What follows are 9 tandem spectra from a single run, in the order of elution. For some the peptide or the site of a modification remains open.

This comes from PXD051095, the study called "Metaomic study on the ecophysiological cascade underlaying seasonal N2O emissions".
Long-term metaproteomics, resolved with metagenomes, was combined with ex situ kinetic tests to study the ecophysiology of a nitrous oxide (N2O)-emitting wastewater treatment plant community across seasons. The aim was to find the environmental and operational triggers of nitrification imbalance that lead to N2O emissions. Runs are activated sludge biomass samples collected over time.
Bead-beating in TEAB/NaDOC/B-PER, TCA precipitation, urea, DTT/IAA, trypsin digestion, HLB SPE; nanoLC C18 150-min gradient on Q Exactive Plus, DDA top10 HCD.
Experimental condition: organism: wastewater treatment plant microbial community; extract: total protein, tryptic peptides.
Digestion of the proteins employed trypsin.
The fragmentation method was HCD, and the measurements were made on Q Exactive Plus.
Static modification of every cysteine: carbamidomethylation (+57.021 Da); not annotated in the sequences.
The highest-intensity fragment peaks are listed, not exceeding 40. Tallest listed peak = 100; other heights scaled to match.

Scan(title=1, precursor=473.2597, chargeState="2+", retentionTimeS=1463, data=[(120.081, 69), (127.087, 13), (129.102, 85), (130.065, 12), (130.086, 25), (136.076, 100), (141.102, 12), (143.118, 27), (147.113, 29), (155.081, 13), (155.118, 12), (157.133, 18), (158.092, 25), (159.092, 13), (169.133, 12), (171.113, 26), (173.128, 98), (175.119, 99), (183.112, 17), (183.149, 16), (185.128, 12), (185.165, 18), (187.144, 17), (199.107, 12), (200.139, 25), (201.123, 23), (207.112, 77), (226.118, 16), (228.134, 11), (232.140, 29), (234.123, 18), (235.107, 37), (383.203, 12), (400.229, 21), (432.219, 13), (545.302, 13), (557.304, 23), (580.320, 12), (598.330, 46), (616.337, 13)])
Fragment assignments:
175.119: y(1) +R
232.140: y(2) +G
432.219: y(4) +AE
545.302: y(5) +L
616.337: y(6) +A
201.123: b(2) +SI
158.092: y(1)-NH3
598.330: y(6)-H2O
183.112: b(2)-H2O
173.128: a(2)
Candidate sequences:
1) SIQALAEGR via the M+1 peak (0.98)
PTMs: none | Theoretical neutral mass: 943.5087 Da | Neutral mass: 944.505 Da (M+1 peak)

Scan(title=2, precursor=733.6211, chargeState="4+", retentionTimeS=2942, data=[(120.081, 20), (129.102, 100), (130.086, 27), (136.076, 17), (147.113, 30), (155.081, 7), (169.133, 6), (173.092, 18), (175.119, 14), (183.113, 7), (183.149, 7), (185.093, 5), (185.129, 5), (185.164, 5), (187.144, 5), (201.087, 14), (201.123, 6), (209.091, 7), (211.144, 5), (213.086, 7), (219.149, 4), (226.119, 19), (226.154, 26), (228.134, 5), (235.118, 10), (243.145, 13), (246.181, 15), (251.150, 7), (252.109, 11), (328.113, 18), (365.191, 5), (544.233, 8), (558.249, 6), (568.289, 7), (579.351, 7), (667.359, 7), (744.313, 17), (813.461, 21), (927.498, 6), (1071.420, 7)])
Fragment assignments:
147.113: y(1) +K
246.181: y(2) +V
579.351: y(5) +SFV
813.461: y(7) +PH
927.498: y(8) +N
201.087: b(2) +AE
558.249: b(5) +NKD
744.313: b(7) +AD
1071.420: b(10) +PDD
129.102: y(1)-H2O
130.086: y(1)-NH3
173.092: a(2)
328.113: int DPD
365.191: int LHN
568.289: int PHSFV
667.359: int PHSFVV
120.081: imm F
Candidate sequences:
1) AENKDADPDDPKSTLGVLHNPHSFVVK via the M+1 peak (0.90)
PTMs: none | Theoretical neutral mass: 2929.4570 Da | Neutral mass: 2930.455 Da (M+1 peak)

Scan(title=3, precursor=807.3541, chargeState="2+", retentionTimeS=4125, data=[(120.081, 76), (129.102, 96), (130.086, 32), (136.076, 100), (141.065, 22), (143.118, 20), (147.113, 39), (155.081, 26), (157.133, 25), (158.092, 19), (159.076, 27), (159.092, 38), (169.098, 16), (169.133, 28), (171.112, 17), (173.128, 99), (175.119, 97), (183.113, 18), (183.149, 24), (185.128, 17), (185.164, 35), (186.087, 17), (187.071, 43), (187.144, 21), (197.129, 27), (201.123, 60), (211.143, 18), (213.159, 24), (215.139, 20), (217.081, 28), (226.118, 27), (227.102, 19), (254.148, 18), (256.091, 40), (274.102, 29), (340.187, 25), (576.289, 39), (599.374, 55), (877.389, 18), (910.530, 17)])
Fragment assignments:
175.119: y(1) +R
576.289: y(4) +YTH
877.389: y(6) +WD
187.071: b(2) +GE
274.102: b(3) +S
158.092: y(1)-NH3
256.091: b(3)-H2O
159.076: a(2)
136.076: imm Y
159.092: imm W
Candidate sequences:
1) GESLADYWDYTHR via the M+1 peak (0.55)
Neutral mass: 1612.694 Da (M+1 peak)

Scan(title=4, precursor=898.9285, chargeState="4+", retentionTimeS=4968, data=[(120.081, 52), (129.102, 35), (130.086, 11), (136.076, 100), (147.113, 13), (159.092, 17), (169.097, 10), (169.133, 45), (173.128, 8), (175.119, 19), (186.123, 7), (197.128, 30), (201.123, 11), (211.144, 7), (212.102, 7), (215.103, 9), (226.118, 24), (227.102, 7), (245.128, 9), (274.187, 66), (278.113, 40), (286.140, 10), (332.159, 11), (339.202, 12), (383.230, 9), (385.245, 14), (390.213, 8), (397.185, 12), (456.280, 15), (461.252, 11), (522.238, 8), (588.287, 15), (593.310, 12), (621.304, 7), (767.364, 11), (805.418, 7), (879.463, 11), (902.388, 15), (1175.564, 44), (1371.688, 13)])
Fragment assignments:
147.113: y(1) +K
390.213: y(3) +GW
461.252: y(4) +A
805.418: y(8)
186.123: b(2) +GK
879.463: b(8)
129.102: y(1)-H2O
130.086: y(1)-NH3
169.097: b(2)-NH3
120.081: imm F
159.092: imm W
Candidate sequences:
1) GKEQHVTVPVSAFDEDKFEN(deam)GHAFDGSSIAGWK via the M+2 peak (0.45)
2) GKEQHVTVPVSAFDEDKFENGHAFDGSSIAGWK via the M+3 peak (0.10)
The extra dalton could be deamidation or an isotope peak.
Neutral mass: 3591.685 Da (M+2 peak)

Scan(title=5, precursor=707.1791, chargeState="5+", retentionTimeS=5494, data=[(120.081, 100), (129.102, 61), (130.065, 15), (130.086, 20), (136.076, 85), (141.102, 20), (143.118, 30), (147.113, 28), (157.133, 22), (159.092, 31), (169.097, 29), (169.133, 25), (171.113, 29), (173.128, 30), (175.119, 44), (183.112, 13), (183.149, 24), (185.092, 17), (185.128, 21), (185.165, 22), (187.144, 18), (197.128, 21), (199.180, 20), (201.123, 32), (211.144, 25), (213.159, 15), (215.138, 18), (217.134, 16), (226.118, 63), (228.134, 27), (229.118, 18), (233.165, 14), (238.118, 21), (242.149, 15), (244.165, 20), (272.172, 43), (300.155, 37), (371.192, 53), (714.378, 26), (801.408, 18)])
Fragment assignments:
147.113: y(1) +K
244.165: y(2) +P
714.378: y(7)
801.408: y(8) +S
171.113: b(2) +VA
228.134: b(3) +G
129.102: y(1)-H2O
130.086: y(1)-NH3
143.118: a(2)
242.149: int AGL
136.076: imm Y
Candidate sequences:
1) VAGVVGHLNSGTTIPASAIYNQAGLPQISPSATNPK via the M+1 peak (0.55)
Neutral mass: 3530.859 Da (M+1 peak)

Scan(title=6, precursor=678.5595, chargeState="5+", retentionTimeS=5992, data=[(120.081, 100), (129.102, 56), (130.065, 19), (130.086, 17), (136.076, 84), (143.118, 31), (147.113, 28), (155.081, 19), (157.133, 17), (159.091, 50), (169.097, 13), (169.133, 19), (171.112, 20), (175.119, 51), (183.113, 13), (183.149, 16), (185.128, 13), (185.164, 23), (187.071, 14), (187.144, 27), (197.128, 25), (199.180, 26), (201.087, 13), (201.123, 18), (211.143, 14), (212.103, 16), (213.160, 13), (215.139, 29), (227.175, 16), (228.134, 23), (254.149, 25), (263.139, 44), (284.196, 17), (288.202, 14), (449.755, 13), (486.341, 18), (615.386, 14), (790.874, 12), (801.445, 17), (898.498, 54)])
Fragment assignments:
175.119: y(1) +R
288.202: y(2) +L
486.341: y(4) +VV
615.386: y(5) +E
801.445: y(7) +GE
898.498: y(8) +P
449.755: y(8)²⁺
790.874: b(16)²⁺
228.134: int LGG
120.081: imm F
Candidate sequences:
1) SSTLAHNVDFHAATGALGGAGLTLVQPGEEVVLR via the M+1 peak (0.60)
Neutral mass: 3387.761 Da (M+1 peak)

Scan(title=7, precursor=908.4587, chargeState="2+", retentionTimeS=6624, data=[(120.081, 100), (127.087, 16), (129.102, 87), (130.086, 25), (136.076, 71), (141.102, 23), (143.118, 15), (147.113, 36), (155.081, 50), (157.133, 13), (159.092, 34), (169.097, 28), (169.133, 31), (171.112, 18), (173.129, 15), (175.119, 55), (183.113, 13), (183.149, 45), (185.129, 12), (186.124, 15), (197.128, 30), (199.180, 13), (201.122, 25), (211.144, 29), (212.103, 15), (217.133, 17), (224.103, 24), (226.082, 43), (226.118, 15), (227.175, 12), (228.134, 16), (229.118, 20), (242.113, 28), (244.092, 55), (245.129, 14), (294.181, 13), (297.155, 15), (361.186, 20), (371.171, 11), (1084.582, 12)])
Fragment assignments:
147.113: y(1) +K
294.181: y(2) +F
1084.582: y(10)
244.092: b(2) +EN
129.102: y(1)-H2O
130.086: y(1)-NH3
226.082: b(2)-H2O
224.103: int PGS-H2O
228.134: int AGV
242.113: int PGS
120.081: imm F
Candidate sequences:
1) ENVPGSFPFTAGVFAFK via the M+1 peak (0.60)
Neutral mass: 1814.903 Da (M+1 peak)

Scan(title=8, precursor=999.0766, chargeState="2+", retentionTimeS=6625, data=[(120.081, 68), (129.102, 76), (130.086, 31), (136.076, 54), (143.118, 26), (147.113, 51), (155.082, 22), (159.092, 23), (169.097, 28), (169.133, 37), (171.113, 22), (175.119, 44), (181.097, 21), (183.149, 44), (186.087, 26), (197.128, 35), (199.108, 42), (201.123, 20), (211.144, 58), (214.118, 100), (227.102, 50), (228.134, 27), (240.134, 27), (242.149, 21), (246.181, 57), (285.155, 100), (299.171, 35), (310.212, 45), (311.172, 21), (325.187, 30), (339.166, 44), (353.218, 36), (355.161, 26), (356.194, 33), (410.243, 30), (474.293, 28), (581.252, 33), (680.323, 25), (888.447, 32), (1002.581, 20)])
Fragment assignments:
147.113: y(1) +K
246.181: y(2) +V
474.293: y(4) +LD
1002.581: y(10)
214.118: b(2) +VN
285.155: b(3) +A
129.102: y(1)-H2O
130.086: y(1)-NH3
228.134: int GIG
242.149: int ALG
299.171: int NAL
356.194: int NALG
Candidate sequences:
1) VNALGIGAQGLGGLTTVLDVK via the M+1 peak (0.85)
PTMs: none | Theoretical neutral mass: 1995.1364 Da | Neutral mass: 1996.139 Da (M+1 peak)

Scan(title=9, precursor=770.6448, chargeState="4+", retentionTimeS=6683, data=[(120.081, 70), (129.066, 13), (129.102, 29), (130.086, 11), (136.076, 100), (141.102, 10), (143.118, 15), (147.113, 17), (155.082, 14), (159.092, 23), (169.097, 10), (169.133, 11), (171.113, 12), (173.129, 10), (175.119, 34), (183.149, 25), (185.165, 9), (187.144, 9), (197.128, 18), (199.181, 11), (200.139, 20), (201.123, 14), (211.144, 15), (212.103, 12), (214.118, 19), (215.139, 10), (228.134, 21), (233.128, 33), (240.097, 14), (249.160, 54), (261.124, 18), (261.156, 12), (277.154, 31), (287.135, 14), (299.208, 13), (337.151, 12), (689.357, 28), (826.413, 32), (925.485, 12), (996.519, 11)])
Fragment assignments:
175.119: y(1) +R
689.357: y(7)
826.413: y(8) +H
925.485: y(9) +V
996.519: y(10) +A
277.154: b(2) +IY
249.160: a(2)
129.066: int GA
143.118: int GL-CO
171.113: int GL
173.129: int LS-CO
183.149: int LP-CO
201.123: int LS
211.144: int LP
214.118: int VGG
228.134: int GGL
233.128: int PY-CO
261.124: int PY
120.081: imm F
136.076: imm Y
Candidate sequences:
1) IYVGGLPYSATEQQLSDLFAVHGAVESAR via the M+1 peak (0.60)
Neutral mass: 3078.550 Da (M+1 peak)